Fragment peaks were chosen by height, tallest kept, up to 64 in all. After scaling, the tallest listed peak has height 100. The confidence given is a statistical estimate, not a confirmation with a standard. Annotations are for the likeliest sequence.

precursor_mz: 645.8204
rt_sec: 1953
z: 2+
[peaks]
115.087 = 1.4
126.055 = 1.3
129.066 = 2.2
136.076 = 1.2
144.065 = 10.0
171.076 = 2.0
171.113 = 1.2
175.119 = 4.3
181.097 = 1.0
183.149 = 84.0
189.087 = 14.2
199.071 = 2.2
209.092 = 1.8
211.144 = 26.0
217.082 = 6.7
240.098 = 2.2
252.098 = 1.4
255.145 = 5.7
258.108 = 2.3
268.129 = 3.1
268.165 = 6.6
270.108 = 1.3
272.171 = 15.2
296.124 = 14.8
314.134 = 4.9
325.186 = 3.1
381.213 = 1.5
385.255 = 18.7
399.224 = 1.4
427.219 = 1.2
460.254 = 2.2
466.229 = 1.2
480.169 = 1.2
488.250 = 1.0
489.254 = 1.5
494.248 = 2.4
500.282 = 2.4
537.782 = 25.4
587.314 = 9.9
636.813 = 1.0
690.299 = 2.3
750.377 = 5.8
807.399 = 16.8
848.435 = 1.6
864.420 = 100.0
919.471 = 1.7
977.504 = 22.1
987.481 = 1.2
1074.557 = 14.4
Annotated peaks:
- 175.119: y1
- 272.171: y2
- 385.255: y3
- 500.282: y4
- 587.314: y5
- 750.377: y6
- 807.399: y7
- 864.420: y8
- 977.504: y9
- 489.254: y9(2+)
- 1074.557: y10
- 537.782: y10(2+)
- 217.082: b2
- 314.134: b3
- 427.219: b4
- 255.145: y2-NH3
- 199.071: b2-H2O
- 296.124: b3-H2O
- 466.229: b5-H2O
- 189.087: a2
- 399.224: a4
- 636.813: p-H2O(2+)
- 171.113: internal-IG
- 183.149: internal-PI-CO
- 211.144: internal-PI
- 268.165: internal-PIG
- 325.186: internal-PIGG
- 488.250: internal-PIGGY
- 136.076: imm Y
Putative peptide: DTPIGGYSDIPR
Match probability: 99%
Mods: none
Calculated monoisotopic mass: 1289.6252 Da
Matched intensity: 90%
Bonds covered: 10 of 11
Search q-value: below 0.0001
Protein: beta-glucosidase (CCNA_03149, A0A0H3CBJ4)
Location: 476-487
Organism: Caulobacter vibrioides
Stretches of unproven order: D1-T2

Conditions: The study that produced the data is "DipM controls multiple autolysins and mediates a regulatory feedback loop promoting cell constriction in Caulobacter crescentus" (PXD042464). Sample origin: Caulobacter vibrioides. Sample details: strain: NA1000 derivative; material: cells; extract: anti-FLAG co-immunoprecipitation after formaldehyde crosslinking. Cleaved with trypsin. The fragmentation method was HCD, and the measurements were made on Q Exactive Plus.